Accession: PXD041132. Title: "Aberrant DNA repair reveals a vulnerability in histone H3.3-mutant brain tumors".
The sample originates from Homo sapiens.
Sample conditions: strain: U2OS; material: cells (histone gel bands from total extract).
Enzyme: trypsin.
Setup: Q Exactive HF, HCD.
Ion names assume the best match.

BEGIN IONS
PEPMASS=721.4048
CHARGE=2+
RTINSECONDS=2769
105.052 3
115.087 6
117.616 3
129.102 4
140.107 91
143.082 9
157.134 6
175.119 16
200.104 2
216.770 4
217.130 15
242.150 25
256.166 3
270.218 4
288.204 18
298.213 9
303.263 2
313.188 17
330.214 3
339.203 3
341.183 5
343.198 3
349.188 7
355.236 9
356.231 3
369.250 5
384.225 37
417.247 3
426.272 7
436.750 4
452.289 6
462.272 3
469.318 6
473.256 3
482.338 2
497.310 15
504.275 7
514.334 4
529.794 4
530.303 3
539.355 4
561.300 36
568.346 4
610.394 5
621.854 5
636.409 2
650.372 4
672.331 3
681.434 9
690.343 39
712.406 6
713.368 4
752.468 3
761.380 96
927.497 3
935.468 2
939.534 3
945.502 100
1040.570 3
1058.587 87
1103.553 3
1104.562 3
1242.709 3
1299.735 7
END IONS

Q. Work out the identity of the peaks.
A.
y8: 945.502
y7: 761.380
y9: 1058.587
y6: 690.343
b4: 384.225
y5: 561.300
internal-GK[+56.0262]: 242.150
y2: 288.204
internal-AGK[+56.0262]: 313.188
y1: 175.119
b5: 497.310
b6: 681.434
b2: 143.082
internal-K[+56.0262]L: 298.213
internal-GK[+56.0262]L: 355.236
y4: 504.275
internal-AGK[+56.0262]L: 426.272
y11: 1299.735
a2: 115.087
a5: 469.318
p-H2O²⁺: 712.406
y10²⁺: 621.854
internal-LK[+56.0262]A: 369.250
y11²⁺: 650.372
y9²⁺: 529.794
internal-GK[+56.0262]LK[+56.0262]: 539.355
internal-K[+56.0262]L-CO: 270.218
y3: 417.247
a4: 356.231
y6-H2O: 672.331
y8²⁺: 473.256
y8-H2O: 927.497
y10: 1242.709
b7: 752.468
y9-H2O: 1040.570
internal-K[+56.0262]A: 256.166
b3: 200.104
internal-K[+56.0262]LK[+56.0262]: 482.338

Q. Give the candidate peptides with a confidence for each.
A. AAGK[+56.0262]LK[+56.0262]AEGSEIR, 0.90

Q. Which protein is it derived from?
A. Protein disulfide-isomerase (P4HB, P07237), residues 66 to 78.

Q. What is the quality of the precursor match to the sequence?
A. Calculated m/z: 721.4041; error: +1.0 ppm.

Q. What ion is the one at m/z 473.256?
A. m/z 473.256 is y8²⁺: the last 8 residues (KAEGSEIR), charge 2+.

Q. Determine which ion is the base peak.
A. The ion at m/z 945.502 is y8, corresponding to the last 8 residues (KAEGSEIR), charge 1+.